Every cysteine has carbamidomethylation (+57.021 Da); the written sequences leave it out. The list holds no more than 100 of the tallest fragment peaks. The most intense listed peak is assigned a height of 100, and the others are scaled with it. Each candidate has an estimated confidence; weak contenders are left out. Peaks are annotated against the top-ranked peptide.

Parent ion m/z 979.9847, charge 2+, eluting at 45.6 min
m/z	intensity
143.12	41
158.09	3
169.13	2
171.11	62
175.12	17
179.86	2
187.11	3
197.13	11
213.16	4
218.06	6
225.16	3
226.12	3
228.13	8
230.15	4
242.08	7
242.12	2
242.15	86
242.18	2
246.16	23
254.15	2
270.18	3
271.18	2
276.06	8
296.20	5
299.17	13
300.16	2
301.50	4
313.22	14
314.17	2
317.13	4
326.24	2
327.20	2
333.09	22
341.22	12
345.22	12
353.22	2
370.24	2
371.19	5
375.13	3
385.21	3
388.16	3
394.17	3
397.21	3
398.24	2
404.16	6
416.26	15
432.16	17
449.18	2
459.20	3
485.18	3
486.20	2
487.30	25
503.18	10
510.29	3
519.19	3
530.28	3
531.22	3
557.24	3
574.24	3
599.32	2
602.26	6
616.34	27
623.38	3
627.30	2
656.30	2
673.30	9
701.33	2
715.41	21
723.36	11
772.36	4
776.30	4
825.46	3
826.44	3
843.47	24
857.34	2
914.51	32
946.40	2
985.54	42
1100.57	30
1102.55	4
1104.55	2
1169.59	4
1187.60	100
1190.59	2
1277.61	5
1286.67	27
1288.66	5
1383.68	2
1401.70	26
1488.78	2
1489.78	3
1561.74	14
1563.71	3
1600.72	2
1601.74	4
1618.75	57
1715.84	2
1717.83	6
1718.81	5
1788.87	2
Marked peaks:
175.12 → y1
246.16 → y2
345.22 → y3
416.26 → y4
487.30 → y5
616.34 → y6
715.41 → y7
843.47 → y8
914.51 → y9
985.54 → y10
1100.57 → y11
1187.60 → y12
1286.67 → y13
1401.70 → y14
1561.74 → y15
1618.75 → y16
1717.83 → y17
1788.87 → y18
171.11 → b2
242.15 → b3
341.22 → b4
398.24 → b5
673.30 → b7
158.09 → y1-NH3
599.32 → y6-NH3
825.46 → y8-H2O
826.44 → y8-NH3
1169.59 → y12-H2O
143.12 → a2
313.22 → a4
370.24 → a5
187.11 → int(VS)
218.06 → int(GC)
228.13 → int(QV)
270.18 → int(VAV)
276.06 → int(CD)
299.17 → int(AQV)
300.16 → int(VEA)
317.13 → int(VGC)
327.20 → int(VAVG)
333.09 → int(GCD)
371.19 → int(VEAA)
375.13 → int(CDV)
388.16 → int(AVGC)
432.16 → int(VGCD)
Putative IDs:
* AVAVGCDVSDAAQVEAAVAR, probability 99%
PTMs: only the fixed ones | Formula: C80H135N25O30S | Theoretical neutral mass: 1957.9527 Da | Mass error: +1.1 ppm | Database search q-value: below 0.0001 | Precursor neutral mass: 1957.955 Da | Residues the ladder does not order: A1-V2

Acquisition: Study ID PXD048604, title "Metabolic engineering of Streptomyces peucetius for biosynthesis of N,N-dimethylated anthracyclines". The sample material stems from Streptomyces peucetius subsp. caesius. The proteins underwent trypsin digestion. Acquired on Q Exactive HF with HCD.